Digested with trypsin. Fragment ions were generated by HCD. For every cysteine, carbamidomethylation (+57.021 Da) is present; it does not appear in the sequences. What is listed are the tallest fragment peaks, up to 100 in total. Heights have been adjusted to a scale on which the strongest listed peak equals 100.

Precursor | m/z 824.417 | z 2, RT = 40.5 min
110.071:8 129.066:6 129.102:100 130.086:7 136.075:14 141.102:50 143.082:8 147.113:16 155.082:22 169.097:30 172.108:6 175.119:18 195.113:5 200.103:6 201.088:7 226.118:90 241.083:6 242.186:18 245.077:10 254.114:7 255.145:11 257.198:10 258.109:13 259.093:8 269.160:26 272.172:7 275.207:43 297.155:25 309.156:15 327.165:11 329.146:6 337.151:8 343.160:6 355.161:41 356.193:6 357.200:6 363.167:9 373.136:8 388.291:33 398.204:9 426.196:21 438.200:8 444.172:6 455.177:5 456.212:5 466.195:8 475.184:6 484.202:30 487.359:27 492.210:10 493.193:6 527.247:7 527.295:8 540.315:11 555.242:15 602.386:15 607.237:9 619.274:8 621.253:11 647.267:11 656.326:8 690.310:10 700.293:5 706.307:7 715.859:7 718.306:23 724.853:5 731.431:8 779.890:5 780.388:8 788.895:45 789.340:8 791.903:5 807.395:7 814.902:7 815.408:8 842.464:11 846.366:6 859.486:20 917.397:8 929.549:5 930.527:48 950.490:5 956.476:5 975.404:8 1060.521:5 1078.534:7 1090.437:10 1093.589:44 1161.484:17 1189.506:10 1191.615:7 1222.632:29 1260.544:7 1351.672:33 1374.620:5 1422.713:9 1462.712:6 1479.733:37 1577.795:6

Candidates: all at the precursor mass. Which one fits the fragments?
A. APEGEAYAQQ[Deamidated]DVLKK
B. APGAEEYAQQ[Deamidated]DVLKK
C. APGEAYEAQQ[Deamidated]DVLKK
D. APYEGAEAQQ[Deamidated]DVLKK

The answer is B.

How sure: 99%
What each peak is:
| m/z | ion |
|---|---|
| 129.07 | int(GA) |
| 129.10 | y1-H2O |
| 130.09 | y1-NH3 |
| 136.08 | immonium Y |
| 141.10 | a2 |
| 147.11 | y1 |
| 155.08 | int(PG) |
| 169.10 | b2 |
| 172.11 | int(AQ-CO) |
| 200.10 | int(AQ) |
| 201.09 | int(AE) |
| 226.12 | b3 |
| 241.08 | int(EE-H2O) |
| 242.19 | int(LK) |
| 245.08 | int(Q[Deamidated]D) |
| 257.20 | y2-H2O |
| 258.11 | int(QQ[Deamidated]) |
| 259.09 | int(EE) |
| 269.16 | a4 |
| 275.21 | y2 |
| 297.16 | b4 |
| 329.15 | int(AQQ[Deamidated]) |
| 355.16 | int(PGAE) |
| 363.17 | int(YAQ) |
| 373.14 | int(QQ[Deamidated]D) |
| 388.29 | y3 |
| 398.20 | a5 |
| 426.20 | b5 |
| 444.17 | int(AQQ[Deamidated]D) |
| 484.20 | int(PGAEE) |
| 487.36 | y4 |
| 492.21 | int(EYAQ) |
| 493.19 | int(AEEY) |
| 527.25 | a6 |
| 555.24 | b6 |
| 602.39 | y5 |
| 647.27 | int(PGAEEY) |
| 690.31 | a7 |
| 700.29 | b7-H2O |
| 718.31 | b7 |
| 731.43 | y6 |
| 779.89 | y14-H2O 2+ |
| 780.39 | y14-NH3 2+ |
| 788.90 | y14 2+ |
| 789.34 | b8 |
| 815.41 | parent-H2O 2+ |
| 842.46 | y7-NH3 |
| 859.49 | y7 |
| 917.40 | b9 |
| 930.53 | y8 |
| 1093.59 | y9 |
| 1222.63 | y10 |
| 1260.54 | b12 |
| 1351.67 | y11 |
| 1422.71 | y12 |
| 1462.71 | y13-NH3 |
| 1479.73 | y13 |